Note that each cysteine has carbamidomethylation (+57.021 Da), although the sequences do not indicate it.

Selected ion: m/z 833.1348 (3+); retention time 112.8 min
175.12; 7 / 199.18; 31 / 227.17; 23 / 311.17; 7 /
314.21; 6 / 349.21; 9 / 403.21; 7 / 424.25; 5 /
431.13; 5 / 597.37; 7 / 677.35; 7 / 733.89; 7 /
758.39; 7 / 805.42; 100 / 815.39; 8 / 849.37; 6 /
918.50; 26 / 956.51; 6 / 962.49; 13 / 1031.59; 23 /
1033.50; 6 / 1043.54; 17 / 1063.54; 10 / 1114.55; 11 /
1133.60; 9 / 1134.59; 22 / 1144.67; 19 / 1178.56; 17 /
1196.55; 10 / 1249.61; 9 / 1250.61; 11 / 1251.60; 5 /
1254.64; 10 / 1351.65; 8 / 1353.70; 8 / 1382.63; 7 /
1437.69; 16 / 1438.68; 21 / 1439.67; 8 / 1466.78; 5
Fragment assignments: y1 (175.12); y5++ (311.17); y7++ (403.21); int PGGVL (424.25); b5 (597.37); b14++ (677.35); b15++ (733.89); y7 (805.42); y8 (918.50); b9 (956.51); y9 (1031.59); b10 (1043.54); y10 (1144.67); b13 (1254.64); b14 (1353.70); b15 (1466.78)
Match: LREVVASSNSPGGVLLIPSFAVER
ID confidence: 90%
Close rivals: nothing close
PTMs: none; Molecular formula: C111H185N31O34; Calculated monoisotopic mass: 2496.3700 Da; Observed mass: 2496.383 Da
Another precursor seems to contribute: LLSTADTGFFYVTTK, charge 2, m/z 832.44; its peaks: b2 (227.17); b3 (314.21); y3 (349.21); y8 (962.49); y9 (1063.54); y10 (1178.56); y11 (1249.61); y13 (1437.69)

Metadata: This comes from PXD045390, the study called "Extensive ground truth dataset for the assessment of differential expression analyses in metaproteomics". For digestion, trypsin was used. Run on Orbitrap Exploris 480, fragmented with HCD.